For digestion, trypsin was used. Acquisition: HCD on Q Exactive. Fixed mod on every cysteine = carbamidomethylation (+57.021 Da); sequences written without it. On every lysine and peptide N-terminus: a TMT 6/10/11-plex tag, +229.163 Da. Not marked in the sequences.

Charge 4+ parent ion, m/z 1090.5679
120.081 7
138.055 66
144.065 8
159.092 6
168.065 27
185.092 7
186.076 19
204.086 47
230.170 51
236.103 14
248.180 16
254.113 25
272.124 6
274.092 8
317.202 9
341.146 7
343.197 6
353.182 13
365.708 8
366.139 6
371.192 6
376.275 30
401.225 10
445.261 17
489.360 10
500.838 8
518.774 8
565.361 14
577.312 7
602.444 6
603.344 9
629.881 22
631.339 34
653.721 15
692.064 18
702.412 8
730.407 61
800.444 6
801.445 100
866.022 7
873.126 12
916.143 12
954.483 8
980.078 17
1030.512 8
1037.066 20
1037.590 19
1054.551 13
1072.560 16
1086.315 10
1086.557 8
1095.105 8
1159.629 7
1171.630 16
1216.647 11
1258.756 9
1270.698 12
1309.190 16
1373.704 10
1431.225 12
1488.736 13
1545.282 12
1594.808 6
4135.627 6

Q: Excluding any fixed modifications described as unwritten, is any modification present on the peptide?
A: No.

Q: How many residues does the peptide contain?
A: 32 residues in total.

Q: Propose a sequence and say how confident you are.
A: {"SQWVAPSSVVLDDEGQNEDDVEKDEERELLLK": "near certain, 99%"}

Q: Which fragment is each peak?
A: 376.275 y1; 489.360 y2; 602.444 y3; 500.838 y6(2+); 565.361 y7(2+); 1258.756 y8; 629.881 y8(2+); 866.022 y10(2+); 980.078 y12(2+); 653.721 y12(3+); 1037.590 y13(2+); 692.064 y13(3+); 1095.105 y14(2+); 1159.629 y15(2+); 1216.647 y16(2+); 1309.190 y18(2+); 873.126 y18(3+); 1373.704 y19(2+); 916.143 y19(3+); 1431.225 y20(2+); 954.483 y20(3+); 1488.736 y21(2+); 1545.282 y22(2+); 1030.512 y22(3+); 1594.808 y23(2+); 317.202 b1; 445.261 b2; 631.339 b3; 730.407 b4; 801.445 b5; 1072.560 b8; 1171.630 b9; 1270.698 b10; 1054.551 b8-H2O; 603.344 a3; 702.412 a4; 1086.315 prec-NH3(4+); 185.092 PS internal; 254.113 PSS-H2O internal; 272.124 PSS internal; 371.192 PSSV internal; 159.092 imm(W); 230.170 intact tag; 1086.557 prec-NH3(4+) M+1

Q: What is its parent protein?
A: Exosome complex exonuclease RRP44 (Dis3, Q9CSH3), residues 300 to 331.

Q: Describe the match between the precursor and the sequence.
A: Error in ppm: +1.2 (calculated m/z 1090.5666).

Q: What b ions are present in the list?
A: b1, b2, b3, b4, b5, b8, b9 and b10.